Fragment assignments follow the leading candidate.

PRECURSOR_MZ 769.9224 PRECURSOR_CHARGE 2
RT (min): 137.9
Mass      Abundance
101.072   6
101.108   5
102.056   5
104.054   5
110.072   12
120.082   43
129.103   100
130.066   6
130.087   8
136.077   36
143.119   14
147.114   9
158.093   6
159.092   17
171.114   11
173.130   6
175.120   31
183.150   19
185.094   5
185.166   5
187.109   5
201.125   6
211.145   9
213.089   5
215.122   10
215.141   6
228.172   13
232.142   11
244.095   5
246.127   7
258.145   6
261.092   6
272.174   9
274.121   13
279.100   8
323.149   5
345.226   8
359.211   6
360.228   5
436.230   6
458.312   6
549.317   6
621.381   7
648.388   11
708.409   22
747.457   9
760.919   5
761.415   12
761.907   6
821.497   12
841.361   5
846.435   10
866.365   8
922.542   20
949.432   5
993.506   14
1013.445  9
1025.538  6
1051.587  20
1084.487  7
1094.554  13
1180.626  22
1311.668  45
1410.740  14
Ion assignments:
* 175.120 = y1
* 232.142 = y2
* 345.226 = y3
* 458.312 = y4
* 621.381 = y5
* 708.409 = y6
* 821.497 = y7
* 922.542 = y8
* 1051.587 = y9
* 1180.626 = y10
* 1311.668 = y11
* 1410.740 = y12
* 228.172 = b2
* 359.211 = b3
* 158.093 = y1-17
* 211.145 = b2-17
* 101.108 = a1
* 760.919 = prec-18(2+)
* 761.415 = prec-17(2+)
* 102.056 = immonium E
* 104.054 = immonium M
* 136.077 = immonium Y
Best match: KVMEETLSYLLGR
Confidence in the match: 99%
Modifications: none
Calculated monoisotopic mass: 1537.8174 Da
Precursor mass error: +8.3 ppm
Intensity explained: 40%
Backbone bonds with an ion: 12 of 12
Organism: Homo sapiens
Precursor neutral mass: 1537.830 Da
Order not fixed by the main ion series: none

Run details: Sample organism: Homo sapiens. The sample: method: Q Exactive, LC-MS/MS. Fragmentation was carried out by HCD.